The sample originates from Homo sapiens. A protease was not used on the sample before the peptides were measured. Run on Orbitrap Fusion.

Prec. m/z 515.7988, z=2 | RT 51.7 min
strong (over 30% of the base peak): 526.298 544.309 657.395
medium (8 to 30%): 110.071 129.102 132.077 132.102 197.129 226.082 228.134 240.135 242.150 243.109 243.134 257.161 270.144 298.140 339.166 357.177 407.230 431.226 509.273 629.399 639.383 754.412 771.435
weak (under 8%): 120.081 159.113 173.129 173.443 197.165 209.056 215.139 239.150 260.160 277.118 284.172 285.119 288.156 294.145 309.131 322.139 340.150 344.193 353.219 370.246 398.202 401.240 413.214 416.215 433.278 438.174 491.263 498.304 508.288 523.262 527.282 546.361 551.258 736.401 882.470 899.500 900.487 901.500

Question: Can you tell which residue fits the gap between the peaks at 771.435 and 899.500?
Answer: That is a gap of 128.065, so it matches glutamine (Q) (residue mass 128.059).

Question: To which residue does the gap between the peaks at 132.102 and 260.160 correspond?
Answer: Delta = 128.058; match: glutamine (Q) (residue mass 128.059).

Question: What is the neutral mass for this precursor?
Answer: Evaluating 2 × (m/z − 1.00728) gives 1029.583 Da.

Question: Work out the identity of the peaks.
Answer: 132.102: y1; 260.160: y2; 257.161: b2; 344.193: b3; 431.226: b4; 544.309: b5; 657.395: b6; 771.435: b7; 899.500: b8; 242.150: y2-H2O; 243.134: y2-NH3; 357.177: y3-NH3; 239.150: b2-H2O; 240.135: b2-NH3; 413.214: b4-H2O; 526.298: b5-H2O; 527.282: b5-NH3; 639.383: b6-H2O; 754.412: b7-NH3; 882.470: b8-NH3; 629.399: a6; 228.134: internal-LN; 243.109: internal-NQ; 270.144: internal-SSI-H2O; 288.156: internal-SSI; 401.240: internal-SSIL; 416.215: internal-QSSI

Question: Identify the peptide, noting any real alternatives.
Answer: {"KQSSILNQL": "firm, 99%"}

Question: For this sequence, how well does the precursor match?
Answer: That is an error of +1.2 ppm, since the calculated m/z is 515.7982.

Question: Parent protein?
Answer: Zinc finger protein 277 (ZNF277, Q9NRM2), residues 440 to 448.